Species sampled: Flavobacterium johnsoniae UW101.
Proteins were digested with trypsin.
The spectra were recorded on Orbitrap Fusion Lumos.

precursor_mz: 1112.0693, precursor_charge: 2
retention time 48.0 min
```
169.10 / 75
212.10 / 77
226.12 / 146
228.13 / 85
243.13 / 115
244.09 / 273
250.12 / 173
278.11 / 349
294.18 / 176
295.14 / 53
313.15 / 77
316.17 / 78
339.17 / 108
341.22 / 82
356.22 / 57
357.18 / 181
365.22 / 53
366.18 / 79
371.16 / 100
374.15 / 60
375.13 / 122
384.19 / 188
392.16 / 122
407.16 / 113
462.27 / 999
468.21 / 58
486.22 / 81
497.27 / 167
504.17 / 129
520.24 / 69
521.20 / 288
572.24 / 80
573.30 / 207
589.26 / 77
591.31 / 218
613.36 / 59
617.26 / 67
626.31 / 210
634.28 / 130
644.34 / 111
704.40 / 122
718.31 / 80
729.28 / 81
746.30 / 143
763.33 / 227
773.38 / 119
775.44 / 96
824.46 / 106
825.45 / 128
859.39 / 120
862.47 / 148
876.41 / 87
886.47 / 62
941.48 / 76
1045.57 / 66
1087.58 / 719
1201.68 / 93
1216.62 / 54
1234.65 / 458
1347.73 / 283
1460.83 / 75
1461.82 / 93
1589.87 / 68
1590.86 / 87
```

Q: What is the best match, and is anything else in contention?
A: {"NYNELEIIFPQSAIEPAFK": "99%"}

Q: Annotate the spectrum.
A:
462.27 → y4
1087.58 → y10
1234.65 → y11
278.11 → b2
521.20 → b4
1347.73 → y12
244.09 → int NE
763.33 → b6
591.31 → y5
626.31 → int PQSAIE
573.30 → y5-H2O
384.19 → int PQSA
357.18 → int NEL
294.18 → y2
250.12 → a2
497.27 → int PQSAI
862.47 → y8
226.12 → int PQ
746.30 → b6-NH3
634.28 → b5
504.17 → b4-NH3
375.13 → b3-NH3
704.40 → y6
392.16 → b3
859.39 → b7-NH3
243.13 → int EL
407.16 → int YNE
339.17 → int NEL-H2O
775.44 → y7
876.41 → b7
486.22 → int NELE
316.17 → int PAF
313.15 → int PQS
169.10 → int PA
520.24 → int YNEL
1589.87 → y14
617.26 → b5-NH3
374.15 → b3-H2O
356.22 → int LEI
295.14 → int PQS-H2O
365.22 → y3

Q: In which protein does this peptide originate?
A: Uncharacterized protein (Fjoh_2059, A5FI83), residues 1401 to 1419.

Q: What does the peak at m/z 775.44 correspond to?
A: You are looking at y7 at m/z 775.44, which corresponds to the last 7 residues (AIEPAFK), charge 1+.